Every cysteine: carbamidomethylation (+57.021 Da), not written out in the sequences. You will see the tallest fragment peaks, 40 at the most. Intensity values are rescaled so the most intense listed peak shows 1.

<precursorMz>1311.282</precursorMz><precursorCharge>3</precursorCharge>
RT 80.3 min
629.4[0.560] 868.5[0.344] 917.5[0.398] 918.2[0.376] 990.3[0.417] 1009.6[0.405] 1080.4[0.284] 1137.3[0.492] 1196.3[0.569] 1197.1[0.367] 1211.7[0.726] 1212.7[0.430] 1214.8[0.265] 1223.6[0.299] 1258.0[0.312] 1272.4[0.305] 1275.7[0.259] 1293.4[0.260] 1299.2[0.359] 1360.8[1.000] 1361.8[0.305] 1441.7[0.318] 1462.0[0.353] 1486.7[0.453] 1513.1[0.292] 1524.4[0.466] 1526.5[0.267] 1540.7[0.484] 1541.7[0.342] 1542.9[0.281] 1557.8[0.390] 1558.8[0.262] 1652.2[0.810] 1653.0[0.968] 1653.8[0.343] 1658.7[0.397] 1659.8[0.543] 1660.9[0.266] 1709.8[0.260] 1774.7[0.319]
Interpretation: unknown

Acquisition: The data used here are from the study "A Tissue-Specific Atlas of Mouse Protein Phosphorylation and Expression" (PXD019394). Biological source: Mus musculus. Tissue protein extracts separated by SDS-PAGE (65 µg), gel slices digested in-gel with trypsin; phosphopeptides enriched by SCX fractionation and IMAC; LC-MS/MS on LTQ-Velos-Orbitrap. Recorded for this sample: run type: fraction series; material: brain; extract: whole proteome, in-gel tryptic digest; fraction: 7. Protein cleavage by trypsin. Fragmentation type: CID. MS2 resolution: low (0.5 m/z tolerance).